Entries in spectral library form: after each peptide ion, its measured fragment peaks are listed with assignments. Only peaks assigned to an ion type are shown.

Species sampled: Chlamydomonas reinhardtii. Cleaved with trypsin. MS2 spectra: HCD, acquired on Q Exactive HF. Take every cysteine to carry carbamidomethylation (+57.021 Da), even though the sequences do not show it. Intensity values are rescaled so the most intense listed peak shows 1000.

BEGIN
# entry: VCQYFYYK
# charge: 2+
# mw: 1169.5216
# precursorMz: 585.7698
| m/z | height | Annotation |
| :-: | :-: | :-: |
| 101.0716 | 179 | imm(Q) |
| 120.0811 | 286 | imm(F) |
| 129.1023 | 354 | y1-18 |
| 130.0865 | 270 | y1-17 |
| 133.0430 | 240 | imm(C(cam)) |
| 136.0757 | 1000 | imm(Y) |
| 147.1126 | 486 | y1 |
| 232.1109 | 159 | a2 |
| 260.1063 | 271 | b2 |
| 264.1343 | 80 | internal-QY-28 |
| 283.1437 | 127 | internal-YF-28 |
| 289.0962 | 256 | internal-CQ |
| 292.1288 | 155 | internal-QY |
| 292.1643 | 73 | y2-18 |
| 299.1382 | 73 | internal-YY-28 |
| 310.1759 | 585 | y2 |
| 311.1386 | 222 | internal-YF |
| 327.1335 | 51 | internal-YY |
| 388.1623 | 46 | b3 |
| 439.1985 | 170 | internal-QYF |
| 452.1595 | 166 | internal-CQY |
| 473.2430 | 325 | y3 |
| 599.2243 | 69 | internal-CQYF |
| 620.3068 | 220 | y4 |
| 783.3707 | 292 | y5 |
| 894.4041 | 190 | y6-17 |
| 911.4258 | 119 | y6 |
| 1071.4644 | 91 | y7 |
END
Certainty: 0.99